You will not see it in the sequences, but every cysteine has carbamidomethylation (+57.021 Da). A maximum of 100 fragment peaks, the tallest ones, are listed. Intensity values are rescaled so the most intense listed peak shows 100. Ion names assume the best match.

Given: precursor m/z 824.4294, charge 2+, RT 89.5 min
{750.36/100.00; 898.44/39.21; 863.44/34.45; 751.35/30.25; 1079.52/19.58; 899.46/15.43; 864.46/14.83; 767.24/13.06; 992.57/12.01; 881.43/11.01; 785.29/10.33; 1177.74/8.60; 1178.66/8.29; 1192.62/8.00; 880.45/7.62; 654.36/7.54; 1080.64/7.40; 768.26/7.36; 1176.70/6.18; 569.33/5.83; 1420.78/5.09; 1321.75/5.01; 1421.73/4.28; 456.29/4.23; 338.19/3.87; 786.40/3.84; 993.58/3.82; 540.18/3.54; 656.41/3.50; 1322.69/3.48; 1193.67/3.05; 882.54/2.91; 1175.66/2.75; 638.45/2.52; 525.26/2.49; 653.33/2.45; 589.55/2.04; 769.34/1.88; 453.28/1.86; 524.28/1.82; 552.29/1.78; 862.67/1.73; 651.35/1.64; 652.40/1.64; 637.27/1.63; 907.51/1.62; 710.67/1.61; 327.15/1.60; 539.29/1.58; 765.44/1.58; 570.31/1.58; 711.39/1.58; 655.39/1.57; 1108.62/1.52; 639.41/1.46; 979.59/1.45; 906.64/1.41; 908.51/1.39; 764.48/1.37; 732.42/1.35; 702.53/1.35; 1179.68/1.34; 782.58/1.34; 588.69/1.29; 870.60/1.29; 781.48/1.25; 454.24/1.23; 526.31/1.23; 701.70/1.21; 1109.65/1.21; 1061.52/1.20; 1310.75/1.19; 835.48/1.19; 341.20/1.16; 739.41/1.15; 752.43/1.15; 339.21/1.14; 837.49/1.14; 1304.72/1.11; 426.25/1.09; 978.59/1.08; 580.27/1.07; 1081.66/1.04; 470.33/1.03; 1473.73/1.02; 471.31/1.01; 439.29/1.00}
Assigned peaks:
ion	m/z
y2 +YR	338.19
y4 +SD	540.18
y5 +L	653.33
y6 +P	750.36
y7 +I	863.44
y8 +E	992.57
y9 +S	1079.52
y10 +L	1192.62
y11 +E	1321.75
y12 +V	1420.78
b4	456.29
b5 +L	569.33
b6 +S	656.41
b7 +E	785.29
b8 +I	898.44
y10-NH3	1175.66
b6-H2O	638.45
b8-H2O	880.45
b8-NH3	881.43
b11-H2O	1177.74
y13++ or b7-H2O	767.24
b5 M+1	570.31
y6 M+1	751.35
b7 M+1	786.40
y7 M+1	864.46
b8-NH3 M+1	882.54
b8 M+1	899.46
y8 M+1	993.58
y10 M+1	1193.67
y11 M+1	1322.69
y12 M+1	1421.73
First choice: NIVELSEIPLSDYR
Assignment confidence: near certain, 99%
Cleavages seen: 10 of 13 | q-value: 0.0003 | Protein: DNA 3'-5' helicase (pcrA, Q600N7) | Taxon: Mesomycoplasma hyopneumoniae

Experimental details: Organisms in this study: Mesomycoplasma hyopneumoniae 232 and Mycoplasma feriruminatoris. Washed cell pellets lysed in urea or SDS (FASP) buffer, reduced, alkylated, digested with Lys-C then trypsin, C18 desalted; nanoLC C18 120 min gradient on LTQ-Orbitrap Velos Pro, positive DDA top-20 CID. Conditions of this sample: strain: 232; material: cells; medium: Hayflick medium without glucose with 0.5% sodium pyruvate; time: 48 h growth. Protease for the digest: trypsin. The measurements used LTQ Orbitrap Velos as the mass spectrometer and CID for fragmentation. MS2 resolution: low (0.5 m/z tolerance).